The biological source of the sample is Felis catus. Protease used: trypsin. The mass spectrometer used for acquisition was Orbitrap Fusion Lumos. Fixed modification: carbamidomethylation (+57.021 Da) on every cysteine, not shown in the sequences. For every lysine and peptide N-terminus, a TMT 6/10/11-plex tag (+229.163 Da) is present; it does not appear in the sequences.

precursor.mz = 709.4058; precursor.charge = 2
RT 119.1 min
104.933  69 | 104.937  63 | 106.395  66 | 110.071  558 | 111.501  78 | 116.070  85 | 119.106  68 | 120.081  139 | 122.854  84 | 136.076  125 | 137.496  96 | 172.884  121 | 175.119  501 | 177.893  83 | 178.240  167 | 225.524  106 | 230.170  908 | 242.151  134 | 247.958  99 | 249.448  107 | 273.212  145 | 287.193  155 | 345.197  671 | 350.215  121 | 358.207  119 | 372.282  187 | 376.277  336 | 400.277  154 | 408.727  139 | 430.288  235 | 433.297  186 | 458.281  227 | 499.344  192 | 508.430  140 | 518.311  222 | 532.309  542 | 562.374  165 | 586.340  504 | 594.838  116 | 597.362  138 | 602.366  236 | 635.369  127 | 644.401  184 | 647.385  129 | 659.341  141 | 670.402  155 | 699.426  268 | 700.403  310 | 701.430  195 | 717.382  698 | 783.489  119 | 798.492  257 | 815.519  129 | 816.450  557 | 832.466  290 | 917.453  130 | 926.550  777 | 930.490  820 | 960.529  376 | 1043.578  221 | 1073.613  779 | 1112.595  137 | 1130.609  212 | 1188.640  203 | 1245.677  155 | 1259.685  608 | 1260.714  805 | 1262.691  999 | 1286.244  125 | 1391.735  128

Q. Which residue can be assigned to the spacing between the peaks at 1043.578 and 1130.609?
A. Observed 87.031, residue mass 87.032, matched to serine (S).

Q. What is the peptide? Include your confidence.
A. DLQMVNISLR [99%]

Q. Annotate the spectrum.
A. 175.119 y1 | 230.170 whole tag | 345.197 b1 | 358.207 y3-NH3 | 430.288 a2 | 458.281 b2 | 586.340 b3 | 602.366 y5 | 700.403 precursor-H2O++ | 701.430 y6 | 717.382 b4 | 816.450 b5 | 832.466 y7 | 930.490 b6 | 960.529 y8 | 1043.578 b7 | 1073.613 y9 | 1112.595 b8-H2O | 1130.609 b8

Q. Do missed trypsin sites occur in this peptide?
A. No site was missed.

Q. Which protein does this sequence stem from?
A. Prohibitin (PHB2, A0ABI7YP75), residues 137 to 146.

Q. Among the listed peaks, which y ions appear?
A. y1, y5, y6, y7, y8 and y9.